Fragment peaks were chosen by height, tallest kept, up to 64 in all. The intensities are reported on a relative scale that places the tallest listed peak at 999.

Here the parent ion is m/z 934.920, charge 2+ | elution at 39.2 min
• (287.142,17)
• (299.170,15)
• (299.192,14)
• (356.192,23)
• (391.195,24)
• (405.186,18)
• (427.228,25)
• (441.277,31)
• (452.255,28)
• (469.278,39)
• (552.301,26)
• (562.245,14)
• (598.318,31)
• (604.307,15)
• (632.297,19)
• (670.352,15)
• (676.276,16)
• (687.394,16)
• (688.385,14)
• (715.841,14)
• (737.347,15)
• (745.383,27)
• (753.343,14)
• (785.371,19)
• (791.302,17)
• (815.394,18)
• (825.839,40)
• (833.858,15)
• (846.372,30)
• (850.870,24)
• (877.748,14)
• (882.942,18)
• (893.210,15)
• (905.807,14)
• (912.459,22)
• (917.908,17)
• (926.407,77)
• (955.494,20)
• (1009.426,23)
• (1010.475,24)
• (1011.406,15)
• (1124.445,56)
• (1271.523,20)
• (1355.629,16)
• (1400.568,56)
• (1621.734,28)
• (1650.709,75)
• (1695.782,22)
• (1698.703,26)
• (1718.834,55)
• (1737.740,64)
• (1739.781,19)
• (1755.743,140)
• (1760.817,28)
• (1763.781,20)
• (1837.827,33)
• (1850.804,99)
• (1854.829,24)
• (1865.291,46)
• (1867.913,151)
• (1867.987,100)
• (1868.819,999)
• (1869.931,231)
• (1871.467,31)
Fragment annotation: 1868.819 [prec], 1755.743 [y(15)], 926.407 [prec-NH3^2], 1650.709 [b(14)], 1737.740 [b(15)], 1124.445 [y(9)], 1400.568 [y(11)], 469.278 [b(5)], 598.318 [b(6)], 846.372 [y(7)], 452.255 [b(5)-NH3], 745.383 [b(7)], 1698.703 [y(14)], 427.228 [y(4)], 356.192 [b(4)], 1009.426 [y(8)], 1271.523 [y(10)], 299.170 [b(3)]
Top hit: IGQGIEFDYC[Carbamidomethyl]C[Carbamidomethyl]VHASL
Confidence in the match: 99%
Other contenders: none
PTMs: carbamidomethylation on C10 and carbamidomethylation on C11
Formula: C81H121N21O26S2
Matched intensity: 54%
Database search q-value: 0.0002
Precursor neutral mass: 1867.825 Da

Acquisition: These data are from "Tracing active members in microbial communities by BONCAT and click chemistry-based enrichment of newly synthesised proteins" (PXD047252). Species in the dataset: Saccharomyces cerevisiae and Escherichia coli str. K-12 substr. W3110. Recorded for this sample: extract: newly synthesised protein eluate (amino acid-blocked streptavidin beads). Digestion of the proteins employed trypsin. Spectrometer: Bruker Daltonics timsTOF series.